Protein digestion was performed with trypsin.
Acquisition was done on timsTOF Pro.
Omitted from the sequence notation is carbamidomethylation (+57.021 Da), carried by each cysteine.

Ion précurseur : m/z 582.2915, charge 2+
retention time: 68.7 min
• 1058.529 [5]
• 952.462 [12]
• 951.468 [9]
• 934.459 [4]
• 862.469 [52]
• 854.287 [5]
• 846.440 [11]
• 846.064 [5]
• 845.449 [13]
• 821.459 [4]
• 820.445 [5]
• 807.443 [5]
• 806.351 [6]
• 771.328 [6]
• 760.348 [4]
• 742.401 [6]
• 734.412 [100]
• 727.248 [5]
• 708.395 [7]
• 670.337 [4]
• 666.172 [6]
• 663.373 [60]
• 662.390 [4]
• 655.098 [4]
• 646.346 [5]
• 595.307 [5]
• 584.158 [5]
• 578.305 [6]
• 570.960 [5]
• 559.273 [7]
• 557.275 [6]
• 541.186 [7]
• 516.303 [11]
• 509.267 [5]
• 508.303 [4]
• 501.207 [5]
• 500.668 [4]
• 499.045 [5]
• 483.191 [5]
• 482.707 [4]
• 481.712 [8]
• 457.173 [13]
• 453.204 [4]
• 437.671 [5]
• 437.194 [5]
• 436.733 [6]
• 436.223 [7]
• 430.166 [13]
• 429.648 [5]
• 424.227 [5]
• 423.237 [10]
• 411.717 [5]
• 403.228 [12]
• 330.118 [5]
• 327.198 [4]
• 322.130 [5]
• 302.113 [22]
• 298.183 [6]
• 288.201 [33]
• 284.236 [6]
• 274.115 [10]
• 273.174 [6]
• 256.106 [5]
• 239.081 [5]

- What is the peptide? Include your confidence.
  {"DWQAFLDLR": "99%"}

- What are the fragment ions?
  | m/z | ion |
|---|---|
| 288.201 | y2 |
| 403.228 | y3 |
| 516.303 | y4 |
| 663.373 | y5 |
| 734.412 | y6 |
| 862.469 | y7 |
| 302.113 | b2 |
| 430.166 | b3 |
| 501.207 | b4 |
| 646.346 | y5-NH3 |
| 845.449 | y7-NH3 |
| 483.191 | b4-H2O |
| 274.115 | a2 |

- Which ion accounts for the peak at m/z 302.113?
  m/z 302.113 is assigned as b2, that is, the first 2 residues (DW), charge 1+.

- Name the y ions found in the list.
  y2, y3, y4, y5, y6 and y7.

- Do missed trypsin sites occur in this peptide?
  None were missed.

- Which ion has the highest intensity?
  Peak at m/z 734.412, assigned y6: the last 6 residues (AFLDLR), charge 1+.